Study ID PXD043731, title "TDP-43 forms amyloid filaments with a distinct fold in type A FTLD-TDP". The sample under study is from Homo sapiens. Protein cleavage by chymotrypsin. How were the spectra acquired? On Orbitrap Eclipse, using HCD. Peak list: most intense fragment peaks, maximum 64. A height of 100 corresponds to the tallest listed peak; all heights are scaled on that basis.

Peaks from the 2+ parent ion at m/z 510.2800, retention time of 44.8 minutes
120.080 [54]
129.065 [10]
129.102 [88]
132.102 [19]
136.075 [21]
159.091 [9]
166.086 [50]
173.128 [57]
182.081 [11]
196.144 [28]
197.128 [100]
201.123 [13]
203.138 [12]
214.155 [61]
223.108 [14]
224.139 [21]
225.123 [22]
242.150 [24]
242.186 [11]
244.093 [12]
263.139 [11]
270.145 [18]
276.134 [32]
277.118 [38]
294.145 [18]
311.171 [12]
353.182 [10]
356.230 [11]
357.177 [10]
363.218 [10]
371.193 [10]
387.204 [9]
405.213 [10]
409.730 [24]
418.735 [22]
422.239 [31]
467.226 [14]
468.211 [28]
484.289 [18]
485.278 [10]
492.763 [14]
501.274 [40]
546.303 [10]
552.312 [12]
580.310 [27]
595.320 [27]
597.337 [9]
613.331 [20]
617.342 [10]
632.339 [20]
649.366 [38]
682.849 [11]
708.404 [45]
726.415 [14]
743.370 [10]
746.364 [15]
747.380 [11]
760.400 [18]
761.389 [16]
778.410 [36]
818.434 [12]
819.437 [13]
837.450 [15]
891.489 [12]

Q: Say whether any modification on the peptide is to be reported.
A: None to report.

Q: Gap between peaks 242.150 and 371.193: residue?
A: It works out to 129.043, which fits glutamate (E) (residue mass 129.043).

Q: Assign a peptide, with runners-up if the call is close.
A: QLEGGLKQF (very high)

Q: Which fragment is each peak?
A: 166.086 = y1, 294.145 = y2, 422.239 = y3, 649.366 = y6, 778.410 = y7, 891.489 = y8, 242.150 = b2, 371.193 = b3, 726.415 = b7, 276.134 = y2-H2O, 277.118 = y2-NH3, 405.213 = y3-NH3, 632.339 = y6-NH3, 760.400 = y7-H2O, 761.389 = y7-NH3, 224.139 = b2-H2O, 225.123 = b2-NH3, 353.182 = b3-H2O, 467.226 = b5-H2O, 468.211 = b5-NH3, 580.310 = b6-H2O, 708.404 = b7-H2O, 837.450 = b8-NH3, 418.735 = b8-H2O++, 214.155 = a2, 501.274 = precursor-H2O++, 242.186 = int. LK, 244.093 = int. EGG, 356.230 = int. GGLK, 357.177 = int. LEGG, 120.080 = immonium F

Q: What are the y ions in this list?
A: y1, y2, y3, y6, y7 and y8.

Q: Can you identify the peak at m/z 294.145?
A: The ion y2 accounts for m/z 294.145: the last 2 residues (QF), charge 1+.

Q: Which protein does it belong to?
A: Alpha-2-macroglobulin (A2M, P01023), residues 182 to 190.

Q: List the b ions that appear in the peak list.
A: b2, b3 and b7.